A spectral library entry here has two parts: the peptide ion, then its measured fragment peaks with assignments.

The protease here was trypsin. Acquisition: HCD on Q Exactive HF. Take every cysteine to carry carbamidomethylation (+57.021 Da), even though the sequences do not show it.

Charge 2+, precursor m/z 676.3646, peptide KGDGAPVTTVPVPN
1122.616 ... 7 = b12,
1023.543 ... 2 = b11,
926.497 ... 10 = b10,
908.485 ... 4 = b10-H2O,
898.504 ... 2 = a10,
827.426 ... 3 = b9,
822.525 ... 4,
809.416 ... 3 = b9-H2O,
652.417 ... 6,
625.333 ... 7 = b7,
563.259 ... 4,
501.143 ... 3,
484.327 ... 3,
480.286 ... 2,
429.211 ... 4 = b5,
426.235 ... 3 = y4,
405.212 ... 2 = b9-H2O 2+,
396.207 ... 3,
372.101 ... 2,
298.177 ... 2 = int PVT,
267.117 ... 4,
237.137 ... 2,
235.154 ... 2,
230.114 ... 100 = y2,
226.119 ... 4 = int GAP,
220.109 ... 4,
215.140 ... 2,
213.088 ... 10 = y2-NH3,
197.129 ... 4 = int PV,
187.145 ... 7,
179.049 ... 4,
175.119 ... 5,
169.134 ... 4 = int PV-CO,
147.077 ... 6,
136.076 ... 8,
133.061 ... 8 = y1,
130.050 ... 4,
129.103 ... 6,
110.072 ... 6,
101.072 ... 2
Certainty: 99%